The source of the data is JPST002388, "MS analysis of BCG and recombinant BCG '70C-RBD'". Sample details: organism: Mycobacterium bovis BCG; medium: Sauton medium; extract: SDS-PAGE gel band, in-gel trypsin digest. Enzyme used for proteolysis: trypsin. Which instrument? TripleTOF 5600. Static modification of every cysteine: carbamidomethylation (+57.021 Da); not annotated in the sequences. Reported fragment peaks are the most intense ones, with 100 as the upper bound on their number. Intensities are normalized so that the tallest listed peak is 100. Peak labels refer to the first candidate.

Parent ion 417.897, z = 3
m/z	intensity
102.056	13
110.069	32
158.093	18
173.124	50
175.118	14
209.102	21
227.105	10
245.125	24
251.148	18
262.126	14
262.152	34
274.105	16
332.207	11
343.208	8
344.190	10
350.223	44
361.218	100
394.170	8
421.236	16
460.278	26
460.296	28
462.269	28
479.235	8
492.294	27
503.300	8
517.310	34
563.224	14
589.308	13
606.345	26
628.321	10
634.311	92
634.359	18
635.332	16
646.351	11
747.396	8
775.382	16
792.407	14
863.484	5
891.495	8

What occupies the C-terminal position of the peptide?
Residue: arginine (R).

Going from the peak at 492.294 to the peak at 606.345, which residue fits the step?
gap=114.051; residue=asparagine (N); residue mass=114.043

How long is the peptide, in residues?
Residues: 12.

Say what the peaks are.
immonium E (102.056); immonium H (110.069); y1-NH3 (158.093); y1 (175.118); internal-HA (209.102); y2-NH3 (245.125); y2 (262.152); b3-H2O (332.207); y3-H2O (343.208); y3-NH3 (344.190); b3 (350.223); y3 (361.218); y4 (460.296); b5 (492.294); y5 (517.310); b6-NH3 (589.308); b6 (606.345); y6 (646.351); b8-NH3 (775.382); b8 (792.407)

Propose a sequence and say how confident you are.
VLHAANEGVVSR (high)

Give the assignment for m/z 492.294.
The peak at m/z 492.294 is assigned to b5, which represents the first 5 residues (VLHAA), charge 1+.

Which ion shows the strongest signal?
That peak, m/z 361.218, is y3: the last 3 residues (VSR), charge 1+.

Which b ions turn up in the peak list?
b3, b5, b6 and b8.

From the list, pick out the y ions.
y1, y2, y3, y4, y5 and y6.